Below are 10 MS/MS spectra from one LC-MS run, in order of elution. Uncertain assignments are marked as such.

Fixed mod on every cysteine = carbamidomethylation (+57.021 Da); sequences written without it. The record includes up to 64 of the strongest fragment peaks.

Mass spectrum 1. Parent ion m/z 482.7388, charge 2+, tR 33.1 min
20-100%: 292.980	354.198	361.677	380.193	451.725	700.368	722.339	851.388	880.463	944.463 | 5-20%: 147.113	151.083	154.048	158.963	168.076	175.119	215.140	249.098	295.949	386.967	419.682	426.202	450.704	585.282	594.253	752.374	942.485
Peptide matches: no confident match

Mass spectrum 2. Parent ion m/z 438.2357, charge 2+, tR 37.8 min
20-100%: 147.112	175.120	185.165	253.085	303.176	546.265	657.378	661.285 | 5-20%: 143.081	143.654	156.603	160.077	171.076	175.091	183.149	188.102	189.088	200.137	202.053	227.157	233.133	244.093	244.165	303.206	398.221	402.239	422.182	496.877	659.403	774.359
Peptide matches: no confident match

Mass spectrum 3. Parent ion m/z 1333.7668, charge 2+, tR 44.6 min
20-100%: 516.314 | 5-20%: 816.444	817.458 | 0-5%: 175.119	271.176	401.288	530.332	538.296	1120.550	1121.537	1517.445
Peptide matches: unassigned

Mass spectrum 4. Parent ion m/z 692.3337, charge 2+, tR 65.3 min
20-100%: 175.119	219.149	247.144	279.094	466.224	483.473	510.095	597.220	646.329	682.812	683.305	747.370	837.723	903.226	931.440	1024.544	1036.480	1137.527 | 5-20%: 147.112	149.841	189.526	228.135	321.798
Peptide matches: none found

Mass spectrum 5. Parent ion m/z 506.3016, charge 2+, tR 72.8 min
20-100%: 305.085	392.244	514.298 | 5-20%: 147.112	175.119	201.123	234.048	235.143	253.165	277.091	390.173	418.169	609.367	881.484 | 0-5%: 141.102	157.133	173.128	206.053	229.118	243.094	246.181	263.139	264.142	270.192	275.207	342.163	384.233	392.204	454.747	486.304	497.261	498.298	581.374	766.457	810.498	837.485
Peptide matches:
1) IDLRPLER: 0.45
Interpreted peaks: y1 = 175.119 | y4 = 514.298 | y6^2+ = 392.244 | b2 = 229.118 | b4 = 498.298 | b7 = 837.485 | y6-NH3 = 766.457 | y7-NH3 = 881.484 | a2 = 201.123 | LR internal = 270.192

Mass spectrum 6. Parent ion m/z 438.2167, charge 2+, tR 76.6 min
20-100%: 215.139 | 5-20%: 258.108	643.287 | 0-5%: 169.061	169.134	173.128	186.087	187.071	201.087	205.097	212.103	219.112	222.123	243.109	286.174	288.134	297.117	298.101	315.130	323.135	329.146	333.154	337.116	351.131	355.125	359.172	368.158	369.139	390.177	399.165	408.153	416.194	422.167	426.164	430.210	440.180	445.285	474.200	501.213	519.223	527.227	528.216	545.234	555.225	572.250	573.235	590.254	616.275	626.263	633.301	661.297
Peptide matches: not identified

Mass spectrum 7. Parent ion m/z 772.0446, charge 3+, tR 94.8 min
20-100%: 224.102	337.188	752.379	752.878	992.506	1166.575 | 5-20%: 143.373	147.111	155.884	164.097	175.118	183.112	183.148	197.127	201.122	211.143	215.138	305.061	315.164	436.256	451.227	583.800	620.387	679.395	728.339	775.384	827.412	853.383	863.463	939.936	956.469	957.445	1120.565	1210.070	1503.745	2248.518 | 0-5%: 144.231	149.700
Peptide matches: unknown

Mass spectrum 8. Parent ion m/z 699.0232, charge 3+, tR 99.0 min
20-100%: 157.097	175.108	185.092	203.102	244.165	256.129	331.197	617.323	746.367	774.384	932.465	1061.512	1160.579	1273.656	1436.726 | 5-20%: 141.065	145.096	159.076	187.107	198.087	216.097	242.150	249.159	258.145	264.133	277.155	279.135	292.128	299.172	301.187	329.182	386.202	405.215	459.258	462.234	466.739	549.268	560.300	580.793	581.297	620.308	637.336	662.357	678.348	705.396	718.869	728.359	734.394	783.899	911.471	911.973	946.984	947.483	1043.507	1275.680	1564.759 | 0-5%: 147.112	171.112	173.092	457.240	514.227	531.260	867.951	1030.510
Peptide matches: none found

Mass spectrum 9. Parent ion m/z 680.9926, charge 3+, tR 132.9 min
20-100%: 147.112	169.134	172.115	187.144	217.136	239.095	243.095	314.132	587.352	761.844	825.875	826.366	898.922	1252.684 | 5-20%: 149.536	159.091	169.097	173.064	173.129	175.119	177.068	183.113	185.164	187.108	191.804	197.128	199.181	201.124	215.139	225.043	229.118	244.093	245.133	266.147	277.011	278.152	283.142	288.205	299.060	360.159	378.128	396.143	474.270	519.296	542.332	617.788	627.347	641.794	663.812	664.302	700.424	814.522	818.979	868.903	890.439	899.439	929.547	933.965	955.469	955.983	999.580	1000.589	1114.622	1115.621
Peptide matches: unknown

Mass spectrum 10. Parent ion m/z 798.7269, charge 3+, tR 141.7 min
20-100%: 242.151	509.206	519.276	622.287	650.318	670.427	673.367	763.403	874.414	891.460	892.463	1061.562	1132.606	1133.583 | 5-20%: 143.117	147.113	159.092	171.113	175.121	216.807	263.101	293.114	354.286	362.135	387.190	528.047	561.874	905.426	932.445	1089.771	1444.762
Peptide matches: unknown

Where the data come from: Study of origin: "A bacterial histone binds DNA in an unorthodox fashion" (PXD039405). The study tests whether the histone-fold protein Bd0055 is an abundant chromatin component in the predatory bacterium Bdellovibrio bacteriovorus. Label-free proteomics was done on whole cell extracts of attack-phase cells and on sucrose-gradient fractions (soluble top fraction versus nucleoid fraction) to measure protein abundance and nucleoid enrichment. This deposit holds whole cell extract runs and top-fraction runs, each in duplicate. Whole cell extracts or sucrose-gradient fractions digested with LysC/trypsin (iST PreOmics kit); nano-LC C18 with DMSO/formic acid gradients; data-dependent positive mode on Q Exactive (HCD) or LTQ Orbitrap Velos (CID); MaxQuant label-free quantification. Conditions of this sample: organism: Bdellovibrio bacteriovorus; material: cells; extract: whole cell extract; method: Q Exactive, HCD, 120 min gradient. The digesting enzyme was trypsin. Fragmentation technique: HCD.